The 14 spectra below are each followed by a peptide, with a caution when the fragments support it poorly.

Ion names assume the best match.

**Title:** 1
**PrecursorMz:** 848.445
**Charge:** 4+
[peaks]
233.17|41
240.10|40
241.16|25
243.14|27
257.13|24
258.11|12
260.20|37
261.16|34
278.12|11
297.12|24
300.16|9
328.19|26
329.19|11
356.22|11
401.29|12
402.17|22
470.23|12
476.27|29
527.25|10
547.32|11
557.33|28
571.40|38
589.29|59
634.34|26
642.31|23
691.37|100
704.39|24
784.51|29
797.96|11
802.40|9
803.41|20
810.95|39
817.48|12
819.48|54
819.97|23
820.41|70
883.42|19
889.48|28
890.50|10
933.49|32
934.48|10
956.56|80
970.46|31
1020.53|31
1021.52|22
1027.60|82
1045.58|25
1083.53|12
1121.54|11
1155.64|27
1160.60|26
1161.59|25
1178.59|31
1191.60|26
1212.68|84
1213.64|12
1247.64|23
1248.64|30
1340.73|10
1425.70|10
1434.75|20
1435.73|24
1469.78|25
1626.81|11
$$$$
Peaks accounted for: nothing assigned
What it could be: none found

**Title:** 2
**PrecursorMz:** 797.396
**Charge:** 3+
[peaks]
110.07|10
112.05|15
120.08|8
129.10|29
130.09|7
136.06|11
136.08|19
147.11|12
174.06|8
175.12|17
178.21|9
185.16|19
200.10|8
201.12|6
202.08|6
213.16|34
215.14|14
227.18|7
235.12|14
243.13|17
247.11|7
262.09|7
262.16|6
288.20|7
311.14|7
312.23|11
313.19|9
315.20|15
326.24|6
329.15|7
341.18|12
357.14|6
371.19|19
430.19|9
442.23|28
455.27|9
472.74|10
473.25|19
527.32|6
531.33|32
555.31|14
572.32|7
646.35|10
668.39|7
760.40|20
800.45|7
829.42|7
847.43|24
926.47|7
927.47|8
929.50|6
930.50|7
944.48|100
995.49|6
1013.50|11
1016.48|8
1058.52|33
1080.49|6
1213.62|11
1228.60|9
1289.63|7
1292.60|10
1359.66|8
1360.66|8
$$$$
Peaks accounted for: 944.48 -> y9, 213.16 -> internal VI, 1058.52 -> y10, 531.33 -> y5, 442.23 -> b4, 847.43 -> y8, 760.40 -> y7, 473.25 -> y9^2 M+1, 185.16 -> internal VI-28, 371.19 -> b3, 243.13 -> b2, 175.12 -> y1, 215.14 -> a2, 555.31 -> b5, 1292.60 -> y12, 472.74 -> y9^2, 646.35 -> y6, 430.19 -> internal LNSD, 1228.60 -> y12-64, 313.19 -> internal QAI, 200.10 -> internal QA, 927.47 -> y9-18 M+1, 668.39 -> b6, 262.09 -> internal M(+15.99)N, 329.15 -> internal EQA, 829.42 -> y8-18, 311.14 -> internal EQA-18, 227.18 -> internal IL, 926.47 -> y9-18, 288.20 -> y2, 202.08 -> internal NS, 527.32 -> a5, 201.12 -> internal LS
What it could be:
  IEQAILNSDLSM(+15.99)NPSNDGSVIR selected as M+1: 99%
Molecular formula: C98H165N29O38S

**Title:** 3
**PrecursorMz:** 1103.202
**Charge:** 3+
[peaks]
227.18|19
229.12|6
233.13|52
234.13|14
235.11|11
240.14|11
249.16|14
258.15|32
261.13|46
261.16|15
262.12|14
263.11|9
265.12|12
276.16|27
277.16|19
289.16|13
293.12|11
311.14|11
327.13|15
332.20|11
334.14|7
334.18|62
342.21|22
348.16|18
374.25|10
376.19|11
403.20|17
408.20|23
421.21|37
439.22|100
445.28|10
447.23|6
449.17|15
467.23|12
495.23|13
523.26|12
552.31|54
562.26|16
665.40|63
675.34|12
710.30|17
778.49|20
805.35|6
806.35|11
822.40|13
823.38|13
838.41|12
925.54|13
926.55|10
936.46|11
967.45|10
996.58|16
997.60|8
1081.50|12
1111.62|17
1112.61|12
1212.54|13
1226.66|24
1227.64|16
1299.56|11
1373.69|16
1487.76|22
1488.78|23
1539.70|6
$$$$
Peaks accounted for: nothing assigned
What it could be: none found

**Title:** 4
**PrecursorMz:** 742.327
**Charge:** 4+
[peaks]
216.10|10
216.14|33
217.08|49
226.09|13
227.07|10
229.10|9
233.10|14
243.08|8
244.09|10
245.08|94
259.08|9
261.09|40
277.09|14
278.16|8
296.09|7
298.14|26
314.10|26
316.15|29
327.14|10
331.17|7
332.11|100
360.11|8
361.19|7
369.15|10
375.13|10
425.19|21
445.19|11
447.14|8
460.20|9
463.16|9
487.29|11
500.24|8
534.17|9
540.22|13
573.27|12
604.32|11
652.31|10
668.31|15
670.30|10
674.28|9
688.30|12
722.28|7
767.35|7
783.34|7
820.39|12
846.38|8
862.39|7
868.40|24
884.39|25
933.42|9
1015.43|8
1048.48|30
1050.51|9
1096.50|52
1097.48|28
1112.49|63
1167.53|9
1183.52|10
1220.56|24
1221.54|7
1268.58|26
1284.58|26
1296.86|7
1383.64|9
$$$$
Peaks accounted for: 332.11 -> internal SDE, 1112.49 -> y9, 1048.48 -> y9-64, 316.15 -> b3, 314.10 -> internal SDE-18, 298.14 -> b3-18, 1284.58 -> y11, 884.39 -> y7, 1220.56 -> y11-64, 425.19 -> y3, 668.31 -> y5, 540.22 -> y4, 573.27 -> internal PMTDK, 688.30 -> internal PMTDKD, 820.39 -> y7-64, 604.32 -> y5-64, 445.19 -> b4, 375.13 -> internal MEN, 1183.52 -> y10, 1383.64 -> y12, 460.20 -> internal EDSK, 463.16 -> internal SDEM, 447.14 -> internal SDED, 360.11 -> internal DED, 278.16 -> y2, 1015.43 -> y8, 783.34 -> y6, 361.19 -> y3-64, 331.17 -> internal DSK
What it could be:
  ISDEMENTSDEDSKVTAPMTDKDM(+15.99)MK selected as M+2: 65%
  ISDEMENTSDEDSKVTAPMTDKDMM(+15.99)K selected as M+2: 20%
  ISDEMEN(+0.98)TSDEDSKVTAPMTDKDM(+15.99)MK selected as M+1: 10%

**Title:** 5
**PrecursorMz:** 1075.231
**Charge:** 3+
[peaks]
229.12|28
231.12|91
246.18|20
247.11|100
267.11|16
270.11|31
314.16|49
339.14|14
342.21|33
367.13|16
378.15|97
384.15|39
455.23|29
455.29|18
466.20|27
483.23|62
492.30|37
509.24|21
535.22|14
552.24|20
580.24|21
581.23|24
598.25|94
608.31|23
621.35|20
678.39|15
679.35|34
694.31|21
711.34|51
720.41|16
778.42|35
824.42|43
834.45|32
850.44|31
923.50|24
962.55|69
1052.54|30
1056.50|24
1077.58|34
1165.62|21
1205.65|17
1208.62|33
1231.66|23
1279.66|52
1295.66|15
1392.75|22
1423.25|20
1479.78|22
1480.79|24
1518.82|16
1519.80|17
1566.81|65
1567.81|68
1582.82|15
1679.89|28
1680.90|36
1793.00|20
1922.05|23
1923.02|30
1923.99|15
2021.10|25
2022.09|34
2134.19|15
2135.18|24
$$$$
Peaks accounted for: 247.11 -> b2, 378.15 -> b3, 598.25 -> internal PGDNVD, 962.55 -> y8, 1567.81 -> y14 M+1, 1566.81 -> y14, 483.23 -> internal PGDNV, 1279.66 -> y11, 314.16 -> b3-64, 384.15 -> internal PGDN, 492.30 -> y4, 1680.90 -> y15 M+1, 1077.58 -> y9, 2022.09 -> y18 M+1, 342.21 -> internal DII, 1208.62 -> y10, 834.45 -> y7, 270.11 -> internal PGD, 1923.02 -> y17 M+1, 1679.89 -> y15, 2021.10 -> y18, 2135.18 -> y19 M+1, 1480.79 -> y13 M+1, 1922.05 -> y17, 1479.78 -> y13, 1392.75 -> y12, 621.35 -> y5, 1793.00 -> y16, 455.29 -> internal IIVE, 720.41 -> y6, 2134.19 -> y19
What it could be:
  M(+15.99)VMPGDNVDIIVELISSIAMDKNVEFAVR selected as M+2: 50%
  MVM(+15.99)PGDNVDIIVELISSIAMDKNVEFAVR selected as M+2: 30%
  M(+15.99)VMPGDN(+0.98)VDIIVELISSIAMDKNVEFAVR selected as M+1: 15%

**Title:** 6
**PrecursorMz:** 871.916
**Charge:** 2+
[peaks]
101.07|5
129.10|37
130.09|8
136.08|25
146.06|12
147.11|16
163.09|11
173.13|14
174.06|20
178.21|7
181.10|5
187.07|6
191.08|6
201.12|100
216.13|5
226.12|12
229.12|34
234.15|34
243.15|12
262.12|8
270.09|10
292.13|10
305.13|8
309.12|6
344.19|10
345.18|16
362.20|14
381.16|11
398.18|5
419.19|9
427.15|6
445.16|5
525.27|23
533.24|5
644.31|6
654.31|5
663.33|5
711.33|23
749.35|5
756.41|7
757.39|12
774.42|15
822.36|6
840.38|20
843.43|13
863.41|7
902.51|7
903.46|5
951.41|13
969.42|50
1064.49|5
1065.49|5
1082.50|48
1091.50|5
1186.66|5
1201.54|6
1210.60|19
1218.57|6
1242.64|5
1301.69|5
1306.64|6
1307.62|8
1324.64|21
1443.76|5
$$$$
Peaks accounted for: nothing assigned
What it could be: unidentified

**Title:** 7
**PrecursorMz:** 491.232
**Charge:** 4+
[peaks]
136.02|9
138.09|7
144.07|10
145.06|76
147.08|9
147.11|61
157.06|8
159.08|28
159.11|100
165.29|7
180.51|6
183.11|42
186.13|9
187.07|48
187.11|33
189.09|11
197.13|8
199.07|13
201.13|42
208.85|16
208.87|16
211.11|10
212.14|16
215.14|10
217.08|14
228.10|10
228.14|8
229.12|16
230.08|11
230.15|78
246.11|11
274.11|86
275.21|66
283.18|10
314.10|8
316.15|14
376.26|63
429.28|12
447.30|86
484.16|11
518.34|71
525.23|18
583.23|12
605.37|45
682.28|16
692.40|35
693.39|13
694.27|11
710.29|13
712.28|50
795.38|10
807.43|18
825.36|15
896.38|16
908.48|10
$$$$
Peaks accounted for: nothing assigned
What it could be: not identified

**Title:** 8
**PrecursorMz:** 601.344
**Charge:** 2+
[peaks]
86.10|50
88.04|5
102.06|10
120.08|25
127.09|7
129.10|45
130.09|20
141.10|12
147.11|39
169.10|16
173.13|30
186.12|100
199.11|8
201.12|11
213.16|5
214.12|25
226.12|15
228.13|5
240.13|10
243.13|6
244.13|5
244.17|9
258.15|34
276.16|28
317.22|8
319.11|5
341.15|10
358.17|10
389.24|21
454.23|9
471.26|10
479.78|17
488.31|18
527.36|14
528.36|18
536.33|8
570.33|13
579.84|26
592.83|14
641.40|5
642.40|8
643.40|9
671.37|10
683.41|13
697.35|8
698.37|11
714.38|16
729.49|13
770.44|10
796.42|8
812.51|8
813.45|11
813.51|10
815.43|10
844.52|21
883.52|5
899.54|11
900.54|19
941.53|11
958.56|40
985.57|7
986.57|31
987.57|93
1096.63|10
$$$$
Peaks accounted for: 86.10 -> Imm-L/I, 129.10 -> y1-18, 958.56 -> y8, 147.11 -> y1, 258.15 -> y2-18, 276.16 -> y2, 844.52 -> y7, 389.24 -> y3, 130.09 -> y1-17, 488.31 -> y4, 479.78 -> y8^2, 729.49 -> y6, 941.53 -> y8-17, 358.17 -> internal NDK, 102.06 -> a1, 471.26 -> internal INDK, 536.33 -> y9^2, 243.13 -> b2, 88.04 -> Imm-D
What it could be:
  (+42.01)-SINDKIVIEK selected as M+1: 90%
Molecular formula: C53H93N13O18

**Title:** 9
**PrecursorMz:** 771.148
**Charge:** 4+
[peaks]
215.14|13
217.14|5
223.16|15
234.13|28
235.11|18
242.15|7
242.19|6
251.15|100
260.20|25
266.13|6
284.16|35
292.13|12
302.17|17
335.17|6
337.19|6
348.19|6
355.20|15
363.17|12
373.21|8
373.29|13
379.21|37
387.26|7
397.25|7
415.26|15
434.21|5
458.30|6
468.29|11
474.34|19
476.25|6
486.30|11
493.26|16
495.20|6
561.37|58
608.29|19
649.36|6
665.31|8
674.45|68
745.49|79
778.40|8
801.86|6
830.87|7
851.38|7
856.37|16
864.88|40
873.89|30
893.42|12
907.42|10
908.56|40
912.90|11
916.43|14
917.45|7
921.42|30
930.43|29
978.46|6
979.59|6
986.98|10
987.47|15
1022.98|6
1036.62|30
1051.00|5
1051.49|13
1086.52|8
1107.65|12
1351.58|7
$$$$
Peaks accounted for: nothing assigned
What it could be: unknown

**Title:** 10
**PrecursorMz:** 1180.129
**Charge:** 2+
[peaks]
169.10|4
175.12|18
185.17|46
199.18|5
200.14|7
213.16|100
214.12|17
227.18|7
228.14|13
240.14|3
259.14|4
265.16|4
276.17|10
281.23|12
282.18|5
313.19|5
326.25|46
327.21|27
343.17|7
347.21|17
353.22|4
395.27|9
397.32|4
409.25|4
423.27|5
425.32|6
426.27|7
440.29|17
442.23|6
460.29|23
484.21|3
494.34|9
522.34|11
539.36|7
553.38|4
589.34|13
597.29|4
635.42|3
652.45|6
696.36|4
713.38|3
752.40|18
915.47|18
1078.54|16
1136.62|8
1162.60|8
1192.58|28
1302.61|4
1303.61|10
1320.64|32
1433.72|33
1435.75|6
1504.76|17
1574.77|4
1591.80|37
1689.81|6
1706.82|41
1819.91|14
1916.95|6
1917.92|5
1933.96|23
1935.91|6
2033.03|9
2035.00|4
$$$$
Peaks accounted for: 213.16 -> b2, 326.25 -> b3, 185.17 -> a2, 1706.82 -> y14, 1591.80 -> y13, 1433.72 -> y11, 1320.64 -> y10, 1192.58 -> y9, 327.21 -> internal IVN, 460.29 -> y4, 1933.96 -> y16, 915.47 -> y7, 175.12 -> y1, 752.40 -> y6, 440.29 -> internal LIVN, 347.21 -> y3, 1504.76 -> y12, 214.12 -> internal VN, 1078.54 -> y8, 1819.91 -> y15, 228.14 -> internal NL, 589.34 -> y5, 522.34 -> b5-17, 276.17 -> y2, 1303.61 -> y10-17, 2033.03 -> y17, 539.36 -> b5, 227.18 -> internal LI, 200.14 -> internal NL-28, 343.17 -> internal NLD, 442.23 -> internal VNLD, 652.45 -> b6, 425.32 -> b4, 313.19 -> internal ALQ, 199.18 -> internal LI-28, 397.32 -> a4, 259.14 -> y2-17, 1574.77 -> y13-17, 635.42 -> b6-17
What it could be:
  VLIVNLDSALQNYYYELATR selected as M+1: 90%
Molecular formula: C108H168N26O33

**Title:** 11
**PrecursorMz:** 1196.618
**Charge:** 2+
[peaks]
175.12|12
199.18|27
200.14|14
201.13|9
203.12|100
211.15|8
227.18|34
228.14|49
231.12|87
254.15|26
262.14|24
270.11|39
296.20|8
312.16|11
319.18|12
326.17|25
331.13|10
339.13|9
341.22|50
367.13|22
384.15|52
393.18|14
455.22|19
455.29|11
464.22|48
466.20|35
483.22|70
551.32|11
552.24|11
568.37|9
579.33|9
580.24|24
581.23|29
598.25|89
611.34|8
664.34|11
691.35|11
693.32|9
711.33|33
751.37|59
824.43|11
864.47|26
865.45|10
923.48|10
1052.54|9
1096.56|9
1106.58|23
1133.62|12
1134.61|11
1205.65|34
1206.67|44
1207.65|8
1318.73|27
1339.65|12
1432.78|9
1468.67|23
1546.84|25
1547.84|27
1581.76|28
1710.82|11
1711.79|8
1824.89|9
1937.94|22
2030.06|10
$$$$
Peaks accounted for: 341.22 -> b3, 227.18 -> b2, 1581.76 -> y13, 199.18 -> a2, 262.14 -> y2, 1468.67 -> y12, 1937.94 -> y16, 175.12 -> y1, 319.18 -> y3, 1339.65 -> y11, 1710.82 -> y14, 551.32 -> b5-17, 568.37 -> b5, 579.33 -> y5, 1096.56 -> y9
What it could be:
  ILNINLEIENEEWTTFLGSR selected as M+1: 85%
Molecular formula: C107H167N27O35

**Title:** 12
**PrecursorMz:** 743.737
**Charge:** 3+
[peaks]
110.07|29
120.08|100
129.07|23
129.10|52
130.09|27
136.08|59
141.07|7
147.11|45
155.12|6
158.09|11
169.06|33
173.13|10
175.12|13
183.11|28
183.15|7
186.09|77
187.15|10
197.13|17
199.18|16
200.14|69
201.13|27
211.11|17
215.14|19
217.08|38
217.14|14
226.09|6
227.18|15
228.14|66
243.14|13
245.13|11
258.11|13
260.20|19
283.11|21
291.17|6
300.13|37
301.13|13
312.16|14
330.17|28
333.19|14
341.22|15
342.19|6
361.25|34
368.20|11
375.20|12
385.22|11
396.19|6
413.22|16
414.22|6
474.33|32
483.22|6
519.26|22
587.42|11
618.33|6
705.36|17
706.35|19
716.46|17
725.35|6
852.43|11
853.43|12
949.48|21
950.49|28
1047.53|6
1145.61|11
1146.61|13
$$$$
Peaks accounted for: nothing assigned
What it could be: none found

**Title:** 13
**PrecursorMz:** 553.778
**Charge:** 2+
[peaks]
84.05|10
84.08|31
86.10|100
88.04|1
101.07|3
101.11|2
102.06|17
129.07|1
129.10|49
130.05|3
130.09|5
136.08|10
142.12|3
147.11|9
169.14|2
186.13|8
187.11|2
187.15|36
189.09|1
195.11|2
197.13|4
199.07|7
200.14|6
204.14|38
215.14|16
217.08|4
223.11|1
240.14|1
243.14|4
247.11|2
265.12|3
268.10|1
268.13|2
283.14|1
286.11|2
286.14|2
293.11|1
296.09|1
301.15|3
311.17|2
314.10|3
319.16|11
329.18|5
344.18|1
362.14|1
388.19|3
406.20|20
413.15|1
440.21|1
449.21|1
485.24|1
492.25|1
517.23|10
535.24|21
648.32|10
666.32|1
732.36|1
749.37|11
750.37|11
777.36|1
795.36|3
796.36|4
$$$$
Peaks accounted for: 86.10 -> Imm-L/I, 129.10 -> y1-18, 204.14 -> y2, 84.08 -> Imm-K-17, 319.16 -> y3, 147.11 -> y1, 186.13 -> b2, 130.09 -> y1-17, 329.18 -> y6-18^2, 301.15 -> b3, 101.11 -> a1, 187.11 -> y2-17, 88.04 -> Imm-D, 283.14 -> b3-18
What it could be:
  KGN(+0.98)MLDKN(+0.98)GK: 90%
  KGNMLDKN(+0.98)GK selected as M+1: 10%
Molecular formula: C45H79N13O17S

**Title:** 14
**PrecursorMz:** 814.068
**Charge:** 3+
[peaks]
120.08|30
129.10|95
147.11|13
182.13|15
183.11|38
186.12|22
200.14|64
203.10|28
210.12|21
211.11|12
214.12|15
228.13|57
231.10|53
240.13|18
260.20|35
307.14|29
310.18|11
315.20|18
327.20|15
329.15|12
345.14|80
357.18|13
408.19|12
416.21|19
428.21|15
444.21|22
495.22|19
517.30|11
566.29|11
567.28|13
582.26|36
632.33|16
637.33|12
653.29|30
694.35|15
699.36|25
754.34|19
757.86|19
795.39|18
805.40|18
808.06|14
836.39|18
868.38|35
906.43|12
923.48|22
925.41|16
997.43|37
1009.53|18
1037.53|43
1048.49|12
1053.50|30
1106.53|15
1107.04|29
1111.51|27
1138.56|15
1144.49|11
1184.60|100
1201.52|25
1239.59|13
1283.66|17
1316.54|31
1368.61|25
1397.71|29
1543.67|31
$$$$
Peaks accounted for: 129.10 -> y1-18, 345.14 -> internal ENT, 200.14 -> a2, 228.13 -> b2, 997.43 -> y9, 582.26 -> y5, 868.38 -> y8, 1316.54 -> y12, 1543.67 -> y15, 653.29 -> y6, 120.08 -> Imm-F, 307.14 -> y2, 1107.04 -> y21^2 M+1, 1201.52 -> y11, 210.12 -> b2-18, 495.22 -> y4, 754.34 -> y7, 836.39 -> y16^2, 327.20 -> b3, 1106.53 -> y21^2, 428.21 -> internal VQEA, 808.06 -> precursor-17^3, 567.28 -> b5-17, 357.18 -> internal VQE, 147.11 -> y1, 408.19 -> y3, 1048.49 -> y20-17^2, 329.15 -> internal QEA, 637.33 -> b6-18, 211.11 -> b2-17, 310.18 -> b3-17, 566.29 -> b5-18, 1144.49 -> y10
What it could be:
  QVVQEALKGGIDGFENTASSTC(+57.02)K selected as M+1: 99%
Molecular formula: C102H167N29O38S

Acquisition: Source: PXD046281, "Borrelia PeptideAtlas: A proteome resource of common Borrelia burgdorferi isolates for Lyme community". Sample from Borreliella burgdorferi.